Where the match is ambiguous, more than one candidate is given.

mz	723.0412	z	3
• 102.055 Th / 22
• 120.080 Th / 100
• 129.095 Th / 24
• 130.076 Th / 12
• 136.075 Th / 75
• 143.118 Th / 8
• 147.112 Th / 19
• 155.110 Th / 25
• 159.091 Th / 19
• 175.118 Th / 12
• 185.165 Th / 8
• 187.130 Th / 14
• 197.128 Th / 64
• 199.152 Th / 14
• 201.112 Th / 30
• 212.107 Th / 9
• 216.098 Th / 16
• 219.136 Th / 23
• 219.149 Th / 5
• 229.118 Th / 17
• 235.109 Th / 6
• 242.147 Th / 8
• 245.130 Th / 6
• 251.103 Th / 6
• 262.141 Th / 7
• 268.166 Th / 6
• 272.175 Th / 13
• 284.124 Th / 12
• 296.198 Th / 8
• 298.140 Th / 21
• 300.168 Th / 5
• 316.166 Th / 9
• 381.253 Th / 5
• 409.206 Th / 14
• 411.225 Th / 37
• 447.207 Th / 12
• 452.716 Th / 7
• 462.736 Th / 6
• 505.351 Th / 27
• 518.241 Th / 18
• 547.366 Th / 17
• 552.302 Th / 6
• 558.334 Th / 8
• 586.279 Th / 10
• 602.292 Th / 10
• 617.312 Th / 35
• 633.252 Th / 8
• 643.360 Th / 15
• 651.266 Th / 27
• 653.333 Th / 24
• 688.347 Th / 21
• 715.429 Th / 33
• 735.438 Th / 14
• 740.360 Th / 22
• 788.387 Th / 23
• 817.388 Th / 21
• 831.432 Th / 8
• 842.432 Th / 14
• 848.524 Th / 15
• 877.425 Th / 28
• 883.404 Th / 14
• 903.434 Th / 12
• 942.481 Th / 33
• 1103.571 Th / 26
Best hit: (+26)-LGVDYVDLYLIHSPFFDK
Estimated confidence: 0.90
Could also be: n/a
Share of listed intensity explained: 38% | Measured neutral mass: 2166.102 Da
Matched peaks:
120.08	F immonium
136.08	Y immonium
197.13	b2
411.23	b4
877.43	y7
1103.57	y9
653.33	y5
788.39	b7
740.36	y6
147.11	y1
409.21	y3
296.20	b3
262.14	y2
552.30	y9^2

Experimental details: Cleavage enzyme: trypsin.